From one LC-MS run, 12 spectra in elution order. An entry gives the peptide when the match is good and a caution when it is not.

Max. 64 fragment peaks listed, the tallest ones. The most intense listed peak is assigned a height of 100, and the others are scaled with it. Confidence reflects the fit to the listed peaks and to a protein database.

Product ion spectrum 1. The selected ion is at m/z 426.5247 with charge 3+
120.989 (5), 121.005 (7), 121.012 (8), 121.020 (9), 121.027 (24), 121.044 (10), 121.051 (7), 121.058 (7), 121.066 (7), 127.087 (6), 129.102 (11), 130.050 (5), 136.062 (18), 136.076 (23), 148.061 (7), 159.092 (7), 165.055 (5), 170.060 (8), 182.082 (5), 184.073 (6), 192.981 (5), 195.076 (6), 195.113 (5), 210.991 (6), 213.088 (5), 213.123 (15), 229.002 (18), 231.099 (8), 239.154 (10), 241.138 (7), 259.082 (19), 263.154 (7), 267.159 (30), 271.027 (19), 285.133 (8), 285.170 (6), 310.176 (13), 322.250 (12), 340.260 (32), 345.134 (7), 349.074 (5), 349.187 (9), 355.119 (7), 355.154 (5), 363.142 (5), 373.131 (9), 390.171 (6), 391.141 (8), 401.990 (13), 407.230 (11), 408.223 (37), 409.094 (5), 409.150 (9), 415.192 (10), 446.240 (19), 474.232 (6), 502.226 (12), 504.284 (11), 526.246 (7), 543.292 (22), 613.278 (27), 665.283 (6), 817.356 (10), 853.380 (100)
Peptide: REESYSRMGY
Chance of being right: 90%
Other candidates: -
Mods: none
Precursor error: +1.3 ppm
Backbone bonds with an ion: 5 of 9
Organism: Homo sapiens
Interpreted peaks:
136.076,Imm-Y
182.082,y1
415.192,b3
474.232,a4
502.226,b4
526.246,y4
613.278,y5

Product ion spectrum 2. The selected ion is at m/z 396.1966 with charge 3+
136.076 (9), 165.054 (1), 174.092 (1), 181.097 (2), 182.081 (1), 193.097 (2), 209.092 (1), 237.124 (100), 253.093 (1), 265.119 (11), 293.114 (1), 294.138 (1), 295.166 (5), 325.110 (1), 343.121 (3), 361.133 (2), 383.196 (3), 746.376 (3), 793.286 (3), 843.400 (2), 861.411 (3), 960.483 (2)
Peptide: no peptide assigned

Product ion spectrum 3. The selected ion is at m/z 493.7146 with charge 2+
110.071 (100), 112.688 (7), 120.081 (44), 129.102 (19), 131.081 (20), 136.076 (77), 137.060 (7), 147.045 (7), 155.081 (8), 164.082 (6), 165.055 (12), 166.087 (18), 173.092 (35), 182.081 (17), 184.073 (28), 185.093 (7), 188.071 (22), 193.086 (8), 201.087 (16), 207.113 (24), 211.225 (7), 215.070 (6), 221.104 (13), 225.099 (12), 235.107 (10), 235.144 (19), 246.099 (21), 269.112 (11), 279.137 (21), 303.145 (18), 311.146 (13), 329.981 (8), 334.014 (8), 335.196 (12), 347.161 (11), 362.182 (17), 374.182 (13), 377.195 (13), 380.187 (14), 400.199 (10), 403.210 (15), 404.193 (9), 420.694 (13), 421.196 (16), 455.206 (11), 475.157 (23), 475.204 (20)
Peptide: no confident match

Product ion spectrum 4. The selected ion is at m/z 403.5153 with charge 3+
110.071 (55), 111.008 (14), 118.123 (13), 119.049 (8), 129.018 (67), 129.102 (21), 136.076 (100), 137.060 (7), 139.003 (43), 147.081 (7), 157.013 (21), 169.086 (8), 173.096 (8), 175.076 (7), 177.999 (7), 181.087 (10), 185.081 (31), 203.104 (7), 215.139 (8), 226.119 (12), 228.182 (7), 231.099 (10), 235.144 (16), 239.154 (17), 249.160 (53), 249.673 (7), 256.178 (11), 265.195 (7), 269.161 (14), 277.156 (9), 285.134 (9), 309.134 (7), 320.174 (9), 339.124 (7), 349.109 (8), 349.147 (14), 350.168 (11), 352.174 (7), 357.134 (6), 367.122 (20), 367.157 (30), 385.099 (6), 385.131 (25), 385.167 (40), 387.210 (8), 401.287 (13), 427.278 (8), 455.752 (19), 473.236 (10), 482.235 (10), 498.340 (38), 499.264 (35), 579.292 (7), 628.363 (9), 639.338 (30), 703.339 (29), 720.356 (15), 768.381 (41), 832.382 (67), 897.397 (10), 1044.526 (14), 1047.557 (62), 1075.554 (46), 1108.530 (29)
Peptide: no confident match

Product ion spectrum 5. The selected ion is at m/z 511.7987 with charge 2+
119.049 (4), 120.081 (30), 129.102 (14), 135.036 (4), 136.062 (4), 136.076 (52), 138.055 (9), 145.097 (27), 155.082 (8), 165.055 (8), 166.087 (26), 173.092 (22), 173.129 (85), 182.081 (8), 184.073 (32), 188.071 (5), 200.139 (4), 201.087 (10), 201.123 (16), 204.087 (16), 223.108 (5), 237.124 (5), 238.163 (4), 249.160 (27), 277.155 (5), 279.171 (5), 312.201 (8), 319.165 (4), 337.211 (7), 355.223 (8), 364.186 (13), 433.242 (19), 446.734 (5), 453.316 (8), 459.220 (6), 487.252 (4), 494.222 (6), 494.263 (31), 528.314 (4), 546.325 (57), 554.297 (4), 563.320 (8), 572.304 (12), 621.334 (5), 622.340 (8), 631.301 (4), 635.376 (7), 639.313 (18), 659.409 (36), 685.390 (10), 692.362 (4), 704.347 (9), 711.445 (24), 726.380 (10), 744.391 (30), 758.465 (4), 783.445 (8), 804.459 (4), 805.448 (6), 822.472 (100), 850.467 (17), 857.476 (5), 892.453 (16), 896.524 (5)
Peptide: SLYILGTQK
Chance of being right: 90%
Other candidates: -
Mods: none
Precursor error: +2.0 ppm
Backbone bonds with an ion: 4 of 8
Organism: Homo sapiens
Interpreted peaks:
129.102,y1-H2O
136.076,Imm-Y
173.129,a2
201.123,b2
249.160,int(LY-CO)
277.155,int(LY)
364.186,b3
433.242,y4
528.314,y5-H2O
546.325,y5
659.409,y6
804.459,y7-H2O
805.448,y7-NH3
822.472,y7

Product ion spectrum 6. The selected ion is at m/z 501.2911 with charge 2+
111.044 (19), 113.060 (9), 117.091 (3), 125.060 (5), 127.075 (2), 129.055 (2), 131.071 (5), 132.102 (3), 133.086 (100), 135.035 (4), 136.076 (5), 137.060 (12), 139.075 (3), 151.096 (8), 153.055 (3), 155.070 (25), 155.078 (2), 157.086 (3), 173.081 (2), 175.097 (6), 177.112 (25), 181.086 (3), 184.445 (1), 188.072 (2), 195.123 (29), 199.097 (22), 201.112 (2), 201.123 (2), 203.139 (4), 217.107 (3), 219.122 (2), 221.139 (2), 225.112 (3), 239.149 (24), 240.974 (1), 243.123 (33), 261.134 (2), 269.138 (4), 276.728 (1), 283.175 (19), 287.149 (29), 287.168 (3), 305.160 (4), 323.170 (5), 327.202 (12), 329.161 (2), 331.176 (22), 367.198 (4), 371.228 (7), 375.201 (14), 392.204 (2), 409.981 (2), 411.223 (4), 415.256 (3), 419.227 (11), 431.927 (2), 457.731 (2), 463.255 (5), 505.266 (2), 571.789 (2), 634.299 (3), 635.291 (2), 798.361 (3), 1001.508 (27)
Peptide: no reliable match

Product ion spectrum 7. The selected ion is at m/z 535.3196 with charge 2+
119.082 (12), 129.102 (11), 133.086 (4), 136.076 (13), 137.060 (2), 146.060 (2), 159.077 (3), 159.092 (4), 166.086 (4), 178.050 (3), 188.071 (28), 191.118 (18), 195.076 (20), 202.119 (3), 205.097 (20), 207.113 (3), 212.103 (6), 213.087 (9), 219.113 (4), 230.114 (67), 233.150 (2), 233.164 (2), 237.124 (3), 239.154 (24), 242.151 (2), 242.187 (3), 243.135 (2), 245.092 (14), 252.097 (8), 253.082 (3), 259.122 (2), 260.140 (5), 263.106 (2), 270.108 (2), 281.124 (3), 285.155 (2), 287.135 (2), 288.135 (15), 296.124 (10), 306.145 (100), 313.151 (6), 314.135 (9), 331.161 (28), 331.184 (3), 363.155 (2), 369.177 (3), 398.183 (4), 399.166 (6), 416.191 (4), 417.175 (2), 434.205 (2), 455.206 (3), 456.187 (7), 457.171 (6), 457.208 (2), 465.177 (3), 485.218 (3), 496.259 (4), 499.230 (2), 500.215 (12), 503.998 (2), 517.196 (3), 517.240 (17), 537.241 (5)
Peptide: no peptide assigned

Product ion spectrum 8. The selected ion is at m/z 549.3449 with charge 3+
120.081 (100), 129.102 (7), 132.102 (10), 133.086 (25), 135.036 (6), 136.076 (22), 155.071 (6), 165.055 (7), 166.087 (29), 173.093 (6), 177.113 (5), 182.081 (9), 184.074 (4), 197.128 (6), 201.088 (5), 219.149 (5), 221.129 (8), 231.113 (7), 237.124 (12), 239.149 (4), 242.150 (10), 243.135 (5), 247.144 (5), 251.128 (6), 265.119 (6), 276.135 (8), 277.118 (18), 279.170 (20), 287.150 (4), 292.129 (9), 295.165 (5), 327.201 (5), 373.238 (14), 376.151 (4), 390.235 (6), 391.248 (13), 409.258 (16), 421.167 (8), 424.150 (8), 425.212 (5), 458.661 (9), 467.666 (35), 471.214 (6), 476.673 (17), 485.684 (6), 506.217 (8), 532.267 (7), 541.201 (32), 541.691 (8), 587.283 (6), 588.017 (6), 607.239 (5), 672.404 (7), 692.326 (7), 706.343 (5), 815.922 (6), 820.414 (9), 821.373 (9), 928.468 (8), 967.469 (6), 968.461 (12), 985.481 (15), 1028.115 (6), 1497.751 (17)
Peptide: unknown

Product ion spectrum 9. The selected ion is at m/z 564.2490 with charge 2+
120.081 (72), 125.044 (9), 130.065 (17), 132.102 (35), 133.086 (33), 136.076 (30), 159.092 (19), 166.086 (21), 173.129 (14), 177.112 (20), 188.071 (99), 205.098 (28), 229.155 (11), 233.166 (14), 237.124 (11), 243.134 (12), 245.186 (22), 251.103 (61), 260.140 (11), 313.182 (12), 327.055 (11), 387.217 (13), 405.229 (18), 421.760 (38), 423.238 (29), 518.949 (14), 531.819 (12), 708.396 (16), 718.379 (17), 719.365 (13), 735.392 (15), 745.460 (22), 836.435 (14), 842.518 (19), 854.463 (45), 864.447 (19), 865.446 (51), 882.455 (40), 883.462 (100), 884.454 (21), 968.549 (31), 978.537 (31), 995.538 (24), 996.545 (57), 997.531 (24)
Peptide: unknown

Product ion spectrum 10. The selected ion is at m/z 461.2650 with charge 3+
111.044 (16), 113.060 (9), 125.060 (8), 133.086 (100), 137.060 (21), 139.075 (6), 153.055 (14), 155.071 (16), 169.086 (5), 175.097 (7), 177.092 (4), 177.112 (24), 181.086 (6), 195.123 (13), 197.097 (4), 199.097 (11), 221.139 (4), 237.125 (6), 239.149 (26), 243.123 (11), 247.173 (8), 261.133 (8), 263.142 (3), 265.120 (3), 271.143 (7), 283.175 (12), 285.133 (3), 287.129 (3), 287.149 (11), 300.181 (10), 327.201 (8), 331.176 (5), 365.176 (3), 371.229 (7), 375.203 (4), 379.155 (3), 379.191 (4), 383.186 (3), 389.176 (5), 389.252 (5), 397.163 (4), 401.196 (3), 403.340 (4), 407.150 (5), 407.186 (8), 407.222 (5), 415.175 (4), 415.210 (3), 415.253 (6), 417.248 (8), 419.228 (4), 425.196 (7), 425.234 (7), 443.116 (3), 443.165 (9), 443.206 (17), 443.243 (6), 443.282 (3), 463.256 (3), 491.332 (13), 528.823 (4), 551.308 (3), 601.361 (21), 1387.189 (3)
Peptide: unknown

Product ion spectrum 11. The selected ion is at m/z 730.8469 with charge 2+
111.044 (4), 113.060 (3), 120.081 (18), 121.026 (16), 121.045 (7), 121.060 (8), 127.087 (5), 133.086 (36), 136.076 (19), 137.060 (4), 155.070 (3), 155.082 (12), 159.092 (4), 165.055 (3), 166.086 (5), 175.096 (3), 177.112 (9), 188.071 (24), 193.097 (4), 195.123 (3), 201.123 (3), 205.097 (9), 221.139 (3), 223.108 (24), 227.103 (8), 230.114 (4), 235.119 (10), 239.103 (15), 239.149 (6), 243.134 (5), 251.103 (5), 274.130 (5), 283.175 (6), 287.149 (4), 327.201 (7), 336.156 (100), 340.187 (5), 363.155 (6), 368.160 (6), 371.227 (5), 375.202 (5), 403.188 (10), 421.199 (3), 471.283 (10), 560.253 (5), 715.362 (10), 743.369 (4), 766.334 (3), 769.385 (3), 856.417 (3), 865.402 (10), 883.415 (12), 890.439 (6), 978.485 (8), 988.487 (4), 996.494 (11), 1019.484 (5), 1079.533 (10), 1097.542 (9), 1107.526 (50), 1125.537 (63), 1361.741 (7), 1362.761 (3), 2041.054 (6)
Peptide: HPWFESVLEPGY
Chance of being right: 98%
Other candidates: -
Mods: none
Precursor error: +1.4 ppm
Backbone bonds with an ion: 6 of 11
Organism: Homo sapiens
Interpreted peaks:
120.081,Imm-F
127.087,int(PG-CO)
136.076,Imm-Y
155.082,int(PG)
159.092,Imm-W
227.103,int(EP)
235.119,b2
239.103,y2
243.134,int(LE)
336.156,y3
340.187,int(LEP)
403.188,b3-H2O
421.199,b3
560.253,int(PWFE)
766.334,b6-H2O
865.402,b7-H2O
883.415,b7
978.485,b8-H2O
996.494,b8
1097.542,a9
1107.526,b9-H2O
1125.537,b9

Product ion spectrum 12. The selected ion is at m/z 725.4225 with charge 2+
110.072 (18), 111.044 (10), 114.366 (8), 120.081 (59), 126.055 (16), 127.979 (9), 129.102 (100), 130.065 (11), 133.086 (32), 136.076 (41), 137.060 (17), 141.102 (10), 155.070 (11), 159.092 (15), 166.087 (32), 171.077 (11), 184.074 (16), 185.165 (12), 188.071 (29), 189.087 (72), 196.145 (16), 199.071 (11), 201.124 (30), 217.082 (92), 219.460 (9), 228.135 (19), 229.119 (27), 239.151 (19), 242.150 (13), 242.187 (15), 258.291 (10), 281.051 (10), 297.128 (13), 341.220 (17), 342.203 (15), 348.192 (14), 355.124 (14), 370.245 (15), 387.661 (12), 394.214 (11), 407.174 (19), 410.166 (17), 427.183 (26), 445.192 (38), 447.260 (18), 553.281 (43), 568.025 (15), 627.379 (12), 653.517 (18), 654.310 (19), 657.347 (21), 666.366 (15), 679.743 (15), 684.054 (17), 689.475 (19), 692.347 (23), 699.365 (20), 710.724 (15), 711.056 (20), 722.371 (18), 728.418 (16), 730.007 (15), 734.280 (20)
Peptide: not identified

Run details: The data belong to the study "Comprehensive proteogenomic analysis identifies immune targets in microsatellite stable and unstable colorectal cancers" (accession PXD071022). The sample was obtained from Homo sapiens. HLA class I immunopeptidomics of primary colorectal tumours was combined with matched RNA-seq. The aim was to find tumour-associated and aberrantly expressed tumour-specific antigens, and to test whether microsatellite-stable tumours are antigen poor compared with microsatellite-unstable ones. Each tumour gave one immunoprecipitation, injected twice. Sample details: material: primary tumor tissue (sigmoid colon); clinical group: colon adenocarcinoma; extract: HLA class I peptides (W6/32 immunoprecipitation). Protease treatment was omitted before the peptides were measured. Spectra from Orbitrap Ascend.